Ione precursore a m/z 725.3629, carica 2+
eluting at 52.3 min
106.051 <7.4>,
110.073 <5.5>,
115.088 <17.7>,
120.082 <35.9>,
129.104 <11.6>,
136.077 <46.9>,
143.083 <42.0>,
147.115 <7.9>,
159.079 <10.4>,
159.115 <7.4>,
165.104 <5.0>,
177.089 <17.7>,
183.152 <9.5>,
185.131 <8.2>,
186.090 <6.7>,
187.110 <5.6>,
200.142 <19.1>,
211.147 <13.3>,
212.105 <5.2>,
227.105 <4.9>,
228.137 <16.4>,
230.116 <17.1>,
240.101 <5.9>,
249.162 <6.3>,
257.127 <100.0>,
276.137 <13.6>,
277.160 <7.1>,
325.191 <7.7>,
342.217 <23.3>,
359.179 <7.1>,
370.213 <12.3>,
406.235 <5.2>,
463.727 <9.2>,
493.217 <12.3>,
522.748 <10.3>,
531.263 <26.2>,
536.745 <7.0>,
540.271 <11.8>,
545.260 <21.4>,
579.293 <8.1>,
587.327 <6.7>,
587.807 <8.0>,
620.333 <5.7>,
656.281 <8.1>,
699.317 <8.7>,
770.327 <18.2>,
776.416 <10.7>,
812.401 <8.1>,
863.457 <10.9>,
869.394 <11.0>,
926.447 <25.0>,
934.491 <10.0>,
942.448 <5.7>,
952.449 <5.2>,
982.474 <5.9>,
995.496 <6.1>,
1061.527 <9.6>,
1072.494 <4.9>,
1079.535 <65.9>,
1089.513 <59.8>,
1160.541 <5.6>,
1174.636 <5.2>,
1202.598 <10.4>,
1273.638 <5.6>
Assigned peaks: 106.051 = y(1)+ | 177.089 = y(2)+ | 699.317 = b(6)+ | 812.401 = b(7)+ | 926.447 = b(8)+ | 463.727 = b(8)++ | 1089.513 = b(9)+ | 545.260 = b(9)++ | 1202.598 = b(10)+ | 1273.638 = b(11)+ | 159.079 = y(2)-H2O+ | 230.116 = y(3)-H2O+ | 1072.494 = b(9)-NH3+ | 536.745 = b(9)-NH3++ | 110.073 = immonium H | 120.082 = immonium F | 136.077 = immonium Y
Proposed peptide: FGLDHEINYIAAS
P(correct): 99%
Mods: none
Error: +12.2 ppm
Explained intensity: 32%
Neutral mass: 1448.711 Da
Specificity: one end was not made by the enzyme
Stretches of unproven order: F1-E6

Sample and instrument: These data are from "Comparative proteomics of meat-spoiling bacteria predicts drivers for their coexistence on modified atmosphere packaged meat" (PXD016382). Conditions of this sample: material: bacterial cells; medium: meat simulation medium; time: exponential growth phase. Proteins were cut into peptides with trypsin. MS2 spectra: HCD, acquired on Q Exactive HF-X.